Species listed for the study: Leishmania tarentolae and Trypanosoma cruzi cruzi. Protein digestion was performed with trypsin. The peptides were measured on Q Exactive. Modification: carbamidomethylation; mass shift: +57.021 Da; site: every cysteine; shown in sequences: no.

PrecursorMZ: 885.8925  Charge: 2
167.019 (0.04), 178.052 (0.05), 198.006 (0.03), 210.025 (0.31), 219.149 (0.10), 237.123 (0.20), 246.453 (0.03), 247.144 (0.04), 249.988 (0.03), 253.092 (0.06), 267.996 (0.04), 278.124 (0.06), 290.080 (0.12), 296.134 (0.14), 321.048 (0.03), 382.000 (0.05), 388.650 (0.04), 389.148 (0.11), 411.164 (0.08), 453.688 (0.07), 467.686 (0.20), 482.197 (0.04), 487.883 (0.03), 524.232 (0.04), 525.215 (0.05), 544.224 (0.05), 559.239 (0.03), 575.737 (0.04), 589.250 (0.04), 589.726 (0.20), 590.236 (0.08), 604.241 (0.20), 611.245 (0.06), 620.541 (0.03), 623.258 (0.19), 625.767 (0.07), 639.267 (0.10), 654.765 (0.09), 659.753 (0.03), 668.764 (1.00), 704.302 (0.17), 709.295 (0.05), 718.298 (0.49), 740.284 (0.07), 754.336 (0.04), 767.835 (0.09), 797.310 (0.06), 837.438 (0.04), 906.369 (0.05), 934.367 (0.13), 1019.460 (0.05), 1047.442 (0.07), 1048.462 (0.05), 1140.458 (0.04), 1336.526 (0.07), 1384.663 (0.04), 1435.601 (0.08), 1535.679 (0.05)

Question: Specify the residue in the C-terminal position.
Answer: Alanine (A).

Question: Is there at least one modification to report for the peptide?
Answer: No, none to report.

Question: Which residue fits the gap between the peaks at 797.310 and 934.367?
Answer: Measured gap 137.057 versus residue mass 137.059: a match to histidine (H).

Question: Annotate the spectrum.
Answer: {"219.149": "internal VF-CO", "237.123": "y2", "247.144": "internal VF", "253.092": "internal HD", "278.124": "b3-H2O", "290.080": "internal CE", "296.134": "b3", "389.148": "internal CEV", "411.164": "b4", "467.686": "b9++", "482.197": "b5", "524.232": "b10++", "604.241": "b11++", "611.245": "b6", "659.753": "b12-H2O++", "668.764": "b12++", "709.295": "b13-H2O++", "718.298": "b13++", "740.284": "b7", "767.835": "b14++", "797.310": "b8", "906.369": "a9", "934.367": "b9", "1019.460": "a10", "1047.442": "b10", "1336.526": "b12", "1435.601": "b13"}

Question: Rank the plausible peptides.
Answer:
#1 SAHDAEEGHICEVVFA (0.99)

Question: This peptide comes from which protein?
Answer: oxoglutarate dehydrogenase (succinyl-transferring) (C3747_85g203, A0A2V2WJP5, Trypanosoma cruzi), residues 991 to 1006; number of other genes with the same peptide: 1.